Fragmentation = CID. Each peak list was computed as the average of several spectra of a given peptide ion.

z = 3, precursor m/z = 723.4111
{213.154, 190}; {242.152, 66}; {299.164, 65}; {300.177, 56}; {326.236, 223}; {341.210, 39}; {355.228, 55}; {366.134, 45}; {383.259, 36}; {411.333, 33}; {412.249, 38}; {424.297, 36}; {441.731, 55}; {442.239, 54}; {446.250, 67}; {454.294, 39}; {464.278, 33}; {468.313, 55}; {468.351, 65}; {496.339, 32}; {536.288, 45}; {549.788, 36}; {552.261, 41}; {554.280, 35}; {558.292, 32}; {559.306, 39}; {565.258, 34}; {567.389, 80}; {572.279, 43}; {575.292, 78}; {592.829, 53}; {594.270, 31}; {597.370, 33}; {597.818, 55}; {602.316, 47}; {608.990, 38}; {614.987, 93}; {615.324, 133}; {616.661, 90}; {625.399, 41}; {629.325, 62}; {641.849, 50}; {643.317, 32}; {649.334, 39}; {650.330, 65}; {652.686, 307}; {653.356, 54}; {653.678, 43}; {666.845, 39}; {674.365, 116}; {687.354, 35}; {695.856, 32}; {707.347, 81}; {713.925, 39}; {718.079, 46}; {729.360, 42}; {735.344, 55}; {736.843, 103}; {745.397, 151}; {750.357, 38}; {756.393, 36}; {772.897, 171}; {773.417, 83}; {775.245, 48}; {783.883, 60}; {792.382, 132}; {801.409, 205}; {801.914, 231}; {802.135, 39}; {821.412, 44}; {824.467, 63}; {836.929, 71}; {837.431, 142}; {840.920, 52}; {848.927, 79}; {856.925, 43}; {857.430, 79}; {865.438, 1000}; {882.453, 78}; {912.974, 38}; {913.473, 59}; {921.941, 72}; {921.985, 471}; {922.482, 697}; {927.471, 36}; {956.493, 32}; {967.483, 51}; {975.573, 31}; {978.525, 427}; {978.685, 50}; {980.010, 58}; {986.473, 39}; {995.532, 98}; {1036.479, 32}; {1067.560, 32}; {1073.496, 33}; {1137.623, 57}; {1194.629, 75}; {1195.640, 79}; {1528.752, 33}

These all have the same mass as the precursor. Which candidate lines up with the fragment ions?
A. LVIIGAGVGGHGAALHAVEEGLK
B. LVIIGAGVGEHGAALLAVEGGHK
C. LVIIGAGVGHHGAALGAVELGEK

(A)
Tally of matched b and y ions: 20 for A, 10 for B and 14 for C.

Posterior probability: 0.99
Fragment matches: 213.154 [b2], 299.164 [internal-IGAG], 326.236 [b3], 355.228 [internal-IIGA], 383.259 [internal-VIIG], 441.731 [y8²⁺], 442.239 [y8²⁺ M+1], 446.250 [y4], 468.351 [a5], 496.339 [b5], 567.389 [b6], 575.292 [y5], 597.818 [y12²⁺], 614.987 [y20³⁺], 615.324 [y20³⁺ M+1], 652.686 [y21³⁺], 674.365 [y6], 745.397 [y7], 772.897 [y16²⁺], 801.409 [y17²⁺], 801.914 [y17²⁺ M+1], 836.929 [y18²⁺], 837.431 [y18²⁺ M+1], 856.925 [y19-NH3²⁺], 857.430 [y19-NH3²⁺ M+1], 865.438 [y19²⁺], 882.453 [y8], 912.974 [y20-H2O²⁺], 913.473 [y20-NH3²⁺], 921.985 [y20²⁺], 922.482 [y20²⁺ M+1], 978.525 [y21²⁺], 995.532 [y9], 1137.623 [y11], 1194.629 [y12], 1195.640 [y12 M+1]